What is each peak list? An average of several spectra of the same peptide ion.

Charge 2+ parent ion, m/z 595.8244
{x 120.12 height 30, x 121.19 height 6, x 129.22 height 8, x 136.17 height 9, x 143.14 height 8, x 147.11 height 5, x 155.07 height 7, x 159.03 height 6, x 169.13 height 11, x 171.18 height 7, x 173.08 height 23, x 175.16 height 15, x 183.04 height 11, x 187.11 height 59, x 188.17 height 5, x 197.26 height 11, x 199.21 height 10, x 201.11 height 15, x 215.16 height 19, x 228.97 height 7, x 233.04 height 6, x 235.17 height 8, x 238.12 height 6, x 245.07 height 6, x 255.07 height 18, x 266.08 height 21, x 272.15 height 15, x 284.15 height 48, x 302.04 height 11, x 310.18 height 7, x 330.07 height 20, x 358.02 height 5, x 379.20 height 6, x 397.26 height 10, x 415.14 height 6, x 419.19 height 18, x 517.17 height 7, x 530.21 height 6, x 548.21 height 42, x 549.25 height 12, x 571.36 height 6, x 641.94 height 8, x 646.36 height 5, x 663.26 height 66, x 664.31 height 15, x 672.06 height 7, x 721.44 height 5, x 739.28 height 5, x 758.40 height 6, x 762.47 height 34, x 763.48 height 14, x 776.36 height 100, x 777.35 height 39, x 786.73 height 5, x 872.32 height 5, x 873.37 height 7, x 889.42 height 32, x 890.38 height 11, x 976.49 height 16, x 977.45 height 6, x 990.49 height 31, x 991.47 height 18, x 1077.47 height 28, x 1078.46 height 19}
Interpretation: LSTIIDEFPR
Assignment confidence: 99%
PTMs: none; Molecular formula: C54H87N13O17; Theoretical neutral mass: 1189.6343 Da; Explained intensity: 63%
Peak annotations: y1 = 175.16 | y2 = 272.15 | y3 = 419.19 | y4 = 548.21 | y5 = 663.26 | y6 = 776.36 | y7 = 889.42 | y8 = 990.49 | y9 = 1077.47 | b2 = 201.11 | b3 = 302.04 | b4 = 415.14 | y2-NH3 = 255.07 | y5-NH3 = 646.36 | y6-H2O = 758.40 | y7-NH3 = 872.32 | b2-H2O = 183.04 | b3-H2O = 284.15 | b4-H2O = 397.26 | a2 = 173.08 | F immonium = 120.12 | y4 M+1 = 549.25 | y5 M+1 = 664.31 | y6 M+1 = 777.35 | y7 M+1 = 890.38 | y8 M+1 = 991.47 | y9 M+1 = 1078.46

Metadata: The specimen is from Zea mays. Fragmentation was done with HCD. Fragment masses are of low resolution, good to about 0.5 m/z.